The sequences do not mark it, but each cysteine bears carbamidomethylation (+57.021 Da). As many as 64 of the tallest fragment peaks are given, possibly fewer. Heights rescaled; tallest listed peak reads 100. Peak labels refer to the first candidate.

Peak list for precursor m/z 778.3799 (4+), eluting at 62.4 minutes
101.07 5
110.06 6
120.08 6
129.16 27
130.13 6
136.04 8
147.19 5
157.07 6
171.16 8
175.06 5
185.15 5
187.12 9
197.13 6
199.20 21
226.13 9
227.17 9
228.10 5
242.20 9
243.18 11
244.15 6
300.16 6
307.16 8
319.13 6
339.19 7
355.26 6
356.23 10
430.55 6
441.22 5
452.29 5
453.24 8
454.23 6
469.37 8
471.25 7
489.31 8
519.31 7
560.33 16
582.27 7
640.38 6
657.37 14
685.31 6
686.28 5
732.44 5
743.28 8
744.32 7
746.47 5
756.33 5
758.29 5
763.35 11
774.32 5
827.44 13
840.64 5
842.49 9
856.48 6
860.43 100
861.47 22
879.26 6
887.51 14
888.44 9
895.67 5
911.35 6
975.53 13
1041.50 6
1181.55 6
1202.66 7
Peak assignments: 147.19 -> y(1) | 307.16 -> y(2) | 300.16 -> y(4)++ | 743.28 -> y(6) | 856.48 -> y(7) | 887.51 -> y(14)++ | 129.16 -> y(1)-H2O | 582.27 -> y(4)-NH3 | 975.53 -> y(8)-H2O | 197.13 -> a(2) | 110.06 -> imm. H | 120.08 -> imm. F | 136.04 -> imm. Y
Interpretation: [Gln->pyro-Glu]-QLALETIDINKDPYFMKNHLGSYECK 90%
Mods: cyclisation to pyroglutamate on the N-terminus
Elemental formula: C139H212N34O43S2
Calculated mass: 3109.4889 Da
Error: +0.5 ppm
Matched intensity: 20%
Cleavages seen: 6 of 25
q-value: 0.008
Protein match: Splicing factor 3A subunit 2 (Sf3a2, Q62203)
Protein positions: 32-57
Precursor neutral mass: 3109.490 Da
Order not fixed by the main ion series: Q1-D12, P13-H19, G21-S22, Y23-E24

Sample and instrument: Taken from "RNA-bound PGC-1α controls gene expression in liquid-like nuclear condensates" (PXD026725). The sample was sourced from Mus musculus. Digestion enzyme: trypsin. Fragment masses are of low resolution, good to about 0.5 m/z.